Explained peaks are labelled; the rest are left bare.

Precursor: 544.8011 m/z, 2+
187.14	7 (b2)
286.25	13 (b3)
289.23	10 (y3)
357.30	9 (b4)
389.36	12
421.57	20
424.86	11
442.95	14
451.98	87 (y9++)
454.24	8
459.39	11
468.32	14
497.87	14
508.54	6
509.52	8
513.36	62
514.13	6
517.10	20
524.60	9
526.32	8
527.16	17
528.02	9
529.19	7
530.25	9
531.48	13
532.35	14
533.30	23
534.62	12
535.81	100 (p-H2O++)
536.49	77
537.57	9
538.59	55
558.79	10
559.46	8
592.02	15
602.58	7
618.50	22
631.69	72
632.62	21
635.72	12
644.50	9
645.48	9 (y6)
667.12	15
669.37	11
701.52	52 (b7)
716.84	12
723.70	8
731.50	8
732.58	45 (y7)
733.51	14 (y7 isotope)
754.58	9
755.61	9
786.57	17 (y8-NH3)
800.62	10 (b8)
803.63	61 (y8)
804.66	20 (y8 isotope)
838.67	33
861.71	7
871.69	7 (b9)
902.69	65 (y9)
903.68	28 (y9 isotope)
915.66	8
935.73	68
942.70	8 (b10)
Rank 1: SVVASQEVAAK (very strong)
Modified residues: none
Elemental formula: C46H81N13O17
Bond coverage: 8 of 10
Protein match: Major facilitator superfamily (MFS) profile domain-containing protein (SELMODRAFT_82201, D8R0R4)
Location: 190-200
Order taken from the database: S1-V2, Q6-E7

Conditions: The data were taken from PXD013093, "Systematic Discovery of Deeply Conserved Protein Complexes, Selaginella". Sample organism: Selaginella moellendorffii. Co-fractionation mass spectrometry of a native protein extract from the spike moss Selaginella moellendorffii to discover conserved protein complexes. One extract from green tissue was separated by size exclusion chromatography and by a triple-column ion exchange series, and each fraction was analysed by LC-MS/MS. Sample conditions: run type: fraction series; material: green tissue; extract: native protein extract, size exclusion chromatography; fraction: SEC fraction 05. The protein sample was treated with trypsin for digestion. The instrument used was Orbitrap Fusion Lumos. Expect fragment mass errors of up to 0.5 m/z.